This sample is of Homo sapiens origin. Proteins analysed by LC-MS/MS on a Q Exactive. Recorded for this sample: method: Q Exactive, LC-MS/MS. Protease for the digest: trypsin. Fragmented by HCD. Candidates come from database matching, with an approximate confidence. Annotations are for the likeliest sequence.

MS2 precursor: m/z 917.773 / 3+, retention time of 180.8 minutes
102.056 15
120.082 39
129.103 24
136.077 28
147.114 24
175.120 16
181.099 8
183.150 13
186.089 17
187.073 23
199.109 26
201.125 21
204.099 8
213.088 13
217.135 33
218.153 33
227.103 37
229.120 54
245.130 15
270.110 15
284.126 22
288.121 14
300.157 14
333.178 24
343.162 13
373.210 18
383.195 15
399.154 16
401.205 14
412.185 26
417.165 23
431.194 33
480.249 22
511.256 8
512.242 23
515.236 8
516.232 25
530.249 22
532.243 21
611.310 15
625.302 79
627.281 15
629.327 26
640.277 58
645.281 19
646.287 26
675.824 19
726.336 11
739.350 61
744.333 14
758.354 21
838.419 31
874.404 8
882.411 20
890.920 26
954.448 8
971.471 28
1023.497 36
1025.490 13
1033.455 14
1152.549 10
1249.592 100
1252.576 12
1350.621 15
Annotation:
immonium E 102.056
immonium F 120.082
y1-H2O 129.103
y1 147.114
int(TP-H2O) 181.099
int(GQ) 186.089
int(DA) 187.073
int(TP) 199.109
a2 201.125
int(PF-CO) 217.135
y2 218.153
int(PE) 227.103
b2 229.120
int(PF) 245.130
int(DAT-H2O) 270.110
int(PEG) 284.126
int(DAT) 288.121
b3 300.157
y3 333.178
int(EVN) 343.162
a4 373.210
b4-H2O 383.195
b4 401.205
int(PEGQ) 412.185
int(DATQ[+0.9840]) 417.165
int(PFGE) 431.194
y4 480.249
int(PEGQV) 511.256
b5-H2O 512.242
b5 530.249
int(PFGET) 532.243
b6-H2O 611.310
y11 2+ 625.302
b6 629.327
y5 640.277
y12 2+ 675.824
y6 739.350
b7 758.354
y7 838.419
y16-NH3 2+ 882.411
y16 2+ 890.920
b9-NH3 954.448
b9 971.471
y9 1023.497
y10 1152.549
y11 1249.592
ID: IDATQ[+0.9840]VEVNPFGETPEGQVVC[+57.0215]FDAK
Assignment confidence: firm
Theoretical neutral mass: 2750.2745 Da; Share of listed intensity explained: 82%; Backbone bonds with an ion: 18 of 24; From protein: Succinate--CoA ligase [GDP-forming] subunit beta, mitochondrial (SUCLG2, Q96I99); Location: 235-259; Taxon: Homo sapiens